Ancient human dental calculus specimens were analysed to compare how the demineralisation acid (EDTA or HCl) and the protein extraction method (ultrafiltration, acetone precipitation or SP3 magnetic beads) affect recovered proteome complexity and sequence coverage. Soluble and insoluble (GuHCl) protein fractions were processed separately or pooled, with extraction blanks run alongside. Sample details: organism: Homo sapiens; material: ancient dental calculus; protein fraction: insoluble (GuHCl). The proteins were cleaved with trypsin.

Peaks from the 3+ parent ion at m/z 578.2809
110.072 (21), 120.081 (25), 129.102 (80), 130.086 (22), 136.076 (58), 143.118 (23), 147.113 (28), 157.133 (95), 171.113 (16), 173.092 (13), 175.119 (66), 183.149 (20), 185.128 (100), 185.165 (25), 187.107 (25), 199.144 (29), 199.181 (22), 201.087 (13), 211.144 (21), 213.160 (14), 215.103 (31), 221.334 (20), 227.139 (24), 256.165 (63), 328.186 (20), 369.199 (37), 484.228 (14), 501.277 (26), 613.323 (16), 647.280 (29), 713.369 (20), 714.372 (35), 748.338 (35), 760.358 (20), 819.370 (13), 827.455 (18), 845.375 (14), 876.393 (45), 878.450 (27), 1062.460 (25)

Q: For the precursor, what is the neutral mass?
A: In daltons, 1731.821, from (m/z − 1.00728) × 3.

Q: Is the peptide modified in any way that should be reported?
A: No reportable modification.

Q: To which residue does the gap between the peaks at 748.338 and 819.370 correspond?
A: Gap 71.032: alanine (A), residue mass 71.037.

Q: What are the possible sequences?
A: ALALAGSSGEGATYDGHR (prob. 0.99)

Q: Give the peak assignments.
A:
- immonium H, 110.072
- immonium Y, 136.076
- a2, 157.133
- int AT, 173.092
- y1, 175.119
- b2, 185.128
- b3, 256.165
- y3, 369.199
- y4, 484.228
- y6, 748.338
- y7, 819.370
- y8, 876.393
- y10, 1062.460

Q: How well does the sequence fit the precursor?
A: From the calculated m/z, 578.2798, an error of +1.9 ppm follows.

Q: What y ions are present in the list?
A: y1, y3, y4, y6, y7, y8 and y10.

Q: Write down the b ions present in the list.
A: b2 and b3.

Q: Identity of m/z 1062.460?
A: For m/z 1062.460, the assignment is y10: the last 10 residues (GEGATYDGHR), charge 1+.